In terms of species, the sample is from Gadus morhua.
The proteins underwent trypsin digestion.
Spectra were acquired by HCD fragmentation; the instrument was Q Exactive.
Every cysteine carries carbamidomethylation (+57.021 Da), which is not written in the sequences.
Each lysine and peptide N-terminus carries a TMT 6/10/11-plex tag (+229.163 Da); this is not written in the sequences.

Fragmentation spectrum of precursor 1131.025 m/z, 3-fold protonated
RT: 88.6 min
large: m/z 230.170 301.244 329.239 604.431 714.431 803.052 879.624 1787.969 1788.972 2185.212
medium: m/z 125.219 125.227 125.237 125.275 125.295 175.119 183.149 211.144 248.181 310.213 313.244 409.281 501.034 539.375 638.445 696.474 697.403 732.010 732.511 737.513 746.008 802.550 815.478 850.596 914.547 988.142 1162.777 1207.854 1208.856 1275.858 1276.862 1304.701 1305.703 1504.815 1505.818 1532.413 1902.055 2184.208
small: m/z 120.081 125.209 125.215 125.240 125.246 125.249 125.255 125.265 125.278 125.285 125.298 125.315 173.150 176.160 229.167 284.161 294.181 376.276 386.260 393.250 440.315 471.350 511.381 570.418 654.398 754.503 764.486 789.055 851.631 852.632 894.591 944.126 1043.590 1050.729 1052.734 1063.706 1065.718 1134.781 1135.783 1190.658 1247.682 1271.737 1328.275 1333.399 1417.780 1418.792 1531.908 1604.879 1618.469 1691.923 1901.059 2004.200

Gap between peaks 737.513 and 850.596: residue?
For a gap of 113.083, the match is leucine or isoleucine (L/I), with residue mass 113.084.

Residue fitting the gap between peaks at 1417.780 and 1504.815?
The gap equals 87.035 and corresponds to serine (S), which has a residue mass of 87.032.

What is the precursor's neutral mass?
Taking the proton mass 1.00728 off the m/z and then multiplying by 3 gives 3390.053 Da.

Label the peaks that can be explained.
230.170 -> intact tag; 329.239 -> b1; 301.244 -> a1; 1788.972 -> y17 iso1; 879.624 -> int(PLVVLK); 1787.969 -> y17; 604.431 -> b7++; 714.431 -> y6; 1305.703 -> y12 iso1; 746.008 -> b10++; 1505.818 -> y14 iso1; 802.550 -> b11++; 1304.701 -> y12; 2184.208 -> y21; 737.513 -> b5; 211.144 -> int(PL); 1504.815 -> y14; 696.474 -> b9++; 638.445 -> b4; 815.478 -> y7; 310.213 -> int(PLV); 914.547 -> y8; 175.119 -> y1; 697.403 -> y6-NH3; 539.375 -> b3; 409.281 -> int(PLVV); 850.596 -> b6; 1208.856 -> b7 iso1; 1207.854 -> b7; 183.149 -> int(PL-CO); 1247.682 -> y11; 894.591 -> b13++; 294.181 -> int(PPV); 1043.590 -> y9; 1901.059 -> y18; 1418.792 -> y13 iso1; 570.418 -> int(VLK); 471.350 -> int(LK); 1190.658 -> y10; 393.250 -> int(PPVV); 1417.780 -> y13; 120.081 -> immonium F; 1531.908 -> y27++; 944.126 -> b14++; 511.381 -> a3; 284.161 -> int(PSV)

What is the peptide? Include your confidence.
VPLVVLKPSVLPSVSLGGFEVTPPVVFR
Match confidence: 99%

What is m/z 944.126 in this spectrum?
The annotation at m/z 944.126 is b14++, which stands for the first 14 residues (VPLVVLKPSVLPSV), charge 2+.

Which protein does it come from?
Nucleophosmin (A0A8C4YY67), residues 72 to 99.

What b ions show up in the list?
b1, b3, b4, b5, b6, b7, b9, b10, b11, b13 and b14.

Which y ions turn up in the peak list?
y1, y6, y7, y8, y9, y10, y11, y12, y13, y14, y17, y18, y21 and y27.